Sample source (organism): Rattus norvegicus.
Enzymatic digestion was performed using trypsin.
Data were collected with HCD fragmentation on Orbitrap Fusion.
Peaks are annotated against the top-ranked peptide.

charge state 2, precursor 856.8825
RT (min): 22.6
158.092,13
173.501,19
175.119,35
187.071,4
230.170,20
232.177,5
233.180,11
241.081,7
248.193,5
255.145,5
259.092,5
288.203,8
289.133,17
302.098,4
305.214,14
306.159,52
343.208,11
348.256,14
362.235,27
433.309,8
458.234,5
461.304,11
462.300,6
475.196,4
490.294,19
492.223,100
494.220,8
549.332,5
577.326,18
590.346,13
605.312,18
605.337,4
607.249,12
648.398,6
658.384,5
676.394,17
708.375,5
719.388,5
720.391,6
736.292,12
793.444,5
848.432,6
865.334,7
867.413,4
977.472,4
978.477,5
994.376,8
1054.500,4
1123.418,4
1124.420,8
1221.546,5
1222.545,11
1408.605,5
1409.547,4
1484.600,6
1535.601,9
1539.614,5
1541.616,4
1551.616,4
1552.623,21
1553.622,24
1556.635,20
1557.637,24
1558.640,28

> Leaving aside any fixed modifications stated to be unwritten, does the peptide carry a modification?
Yes. To be listed: a TMTpro tag on the N-terminus.

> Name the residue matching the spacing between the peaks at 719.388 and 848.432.
Subtraction gives 129.044, which matches the residue mass of glutamate (E) (129.043).

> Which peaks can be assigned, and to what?
y1 +R (175.119), y2 +M (306.159), y4 +GE (492.223), y5 +D (607.249), y6 +E (736.292), y7 +E (865.334), y8 +E (994.376), y9 +E (1123.418), b1 +[TMTpro]-G (362.235), b2 +V (461.304), b3 +E (590.346), b4 +E (719.388), b5 +E (848.432), b6 +E (977.472), b8 +ED (1221.546), y1-NH3 (158.092), y2-NH3 (289.133), y4-NH3 (475.196), a2 (433.309), int GE (187.071), int EE-H2O (241.081), int EE (259.092), int EDG (302.098), whole tag (305.214), b6 13C (978.477)

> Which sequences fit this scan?
[TMTpro]-GVEEEEEDGEMR
Confidence in the match: 0.99

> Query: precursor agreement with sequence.
By calculation the m/z is 856.8839, which means an error of -1.6 ppm.

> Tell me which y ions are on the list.
y1, y2, y4, y5, y6, y7, y8 and y9.